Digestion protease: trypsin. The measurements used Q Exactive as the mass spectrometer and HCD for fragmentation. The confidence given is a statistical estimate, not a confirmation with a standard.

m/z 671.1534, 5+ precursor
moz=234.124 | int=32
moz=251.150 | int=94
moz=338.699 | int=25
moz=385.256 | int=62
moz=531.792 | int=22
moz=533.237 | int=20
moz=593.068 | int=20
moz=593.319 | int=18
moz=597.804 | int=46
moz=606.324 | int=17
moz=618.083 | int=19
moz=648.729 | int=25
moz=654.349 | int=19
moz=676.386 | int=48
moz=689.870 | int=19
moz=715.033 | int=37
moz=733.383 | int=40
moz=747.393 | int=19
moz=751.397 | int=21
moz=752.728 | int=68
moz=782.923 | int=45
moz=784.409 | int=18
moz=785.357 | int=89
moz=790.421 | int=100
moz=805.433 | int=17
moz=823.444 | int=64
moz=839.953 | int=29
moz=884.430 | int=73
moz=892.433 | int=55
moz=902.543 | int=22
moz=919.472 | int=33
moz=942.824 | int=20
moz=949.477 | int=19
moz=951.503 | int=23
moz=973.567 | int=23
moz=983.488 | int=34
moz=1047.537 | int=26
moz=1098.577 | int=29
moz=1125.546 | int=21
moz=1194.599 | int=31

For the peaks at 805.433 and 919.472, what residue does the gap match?
For a gap of 114.039, the match is asparagine (N), with residue mass 114.043.

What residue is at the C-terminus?
Arginine [R].

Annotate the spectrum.
251.150  b2+
338.699  y6++
385.256  y3+
597.804  y10++
654.349  y11++
676.386  y6+
689.870  y12++
715.033  y19+++
733.383  y13++
752.728  y20+++
785.357  b8+
790.421  y21+++
805.433  y7+
823.444  y22+++
839.953  b16++
884.430  b9+
919.472  y8+
942.824  y26+++
983.488  b10+
1047.537  y9+
1194.599  y10+

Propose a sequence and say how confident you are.
LHGAFGSDVVLLSRPEHASAIFQNEGPHPIR
Assignment confidence: 0.99

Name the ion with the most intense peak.
m/z 790.421 is labelled y21+++, which refers to the last 21 residues (LLSRPEHASAIFQNEGPHPIR), charge 3+.

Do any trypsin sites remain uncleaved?
Zero.